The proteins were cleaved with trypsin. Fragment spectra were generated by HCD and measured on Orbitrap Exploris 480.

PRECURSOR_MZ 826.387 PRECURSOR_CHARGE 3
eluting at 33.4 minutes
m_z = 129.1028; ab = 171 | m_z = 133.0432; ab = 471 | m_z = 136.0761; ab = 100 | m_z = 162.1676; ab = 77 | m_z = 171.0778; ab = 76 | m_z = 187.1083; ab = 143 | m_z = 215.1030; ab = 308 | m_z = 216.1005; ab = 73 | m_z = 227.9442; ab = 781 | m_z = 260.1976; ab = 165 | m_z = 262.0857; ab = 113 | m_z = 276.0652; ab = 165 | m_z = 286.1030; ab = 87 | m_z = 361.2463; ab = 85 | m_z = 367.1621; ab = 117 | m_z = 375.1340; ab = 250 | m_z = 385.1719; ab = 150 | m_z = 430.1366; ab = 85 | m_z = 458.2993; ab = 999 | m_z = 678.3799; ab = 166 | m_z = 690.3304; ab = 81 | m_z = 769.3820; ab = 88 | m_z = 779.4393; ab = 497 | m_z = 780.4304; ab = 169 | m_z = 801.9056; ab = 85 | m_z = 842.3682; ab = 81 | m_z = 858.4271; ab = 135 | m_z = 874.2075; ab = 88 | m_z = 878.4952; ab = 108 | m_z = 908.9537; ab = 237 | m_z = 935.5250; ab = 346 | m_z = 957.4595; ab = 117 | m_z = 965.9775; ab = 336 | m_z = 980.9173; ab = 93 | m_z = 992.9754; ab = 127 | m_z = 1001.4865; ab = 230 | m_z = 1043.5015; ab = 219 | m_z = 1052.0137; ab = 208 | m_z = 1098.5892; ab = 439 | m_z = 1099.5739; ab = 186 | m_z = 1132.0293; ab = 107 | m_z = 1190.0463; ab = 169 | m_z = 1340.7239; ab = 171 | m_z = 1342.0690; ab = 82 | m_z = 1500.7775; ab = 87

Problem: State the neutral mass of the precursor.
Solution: Neutral mass: 2476.139 Da; formula: (m/z − 1.00728) × 3.

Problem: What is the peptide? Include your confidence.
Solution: VDC[Carbamidomethyl]TANTNTC[Carbamidomethyl]NKYGVTGYPTLK (near certain)

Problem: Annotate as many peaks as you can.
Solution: y_1-18 at 129.1028, immonium C(cam) at 133.0432, immonium Y at 136.0761, a_2 at 187.1083, b_2 at 215.1030, internal NT at 216.1005, y_2 at 260.1976, internal C[Carbamidomethyl]T at 262.0857, internal DC[Carbamidomethyl] at 276.0652, y_3 at 361.2463, b_3 at 375.1340, y_4 at 458.2993, y_6 at 678.3799, y_7 at 779.4393, y_15^2+ at 858.4271, y_8 at 878.4952, y_16^2+ at 908.9537, y_9 at 935.5250, y_17-17^2+ at 957.4595, y_17^2+ at 965.9775, y_18-17^2+ at 992.9754, y_18^2+ at 1001.4865, y_19-17^2+ at 1043.5015, y_19^2+ at 1052.0137, y_10 at 1098.5892, y_20^2+ at 1132.0293, y_12 at 1340.7239, y_13 at 1500.7775

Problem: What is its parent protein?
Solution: Protein disulfide-isomerase (Pdia3, A0AAX6R4P4, Heterocephalus glaber), residues 106 to 127; number of other genes with the same peptide: 1.

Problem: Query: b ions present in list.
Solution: b2 and b3.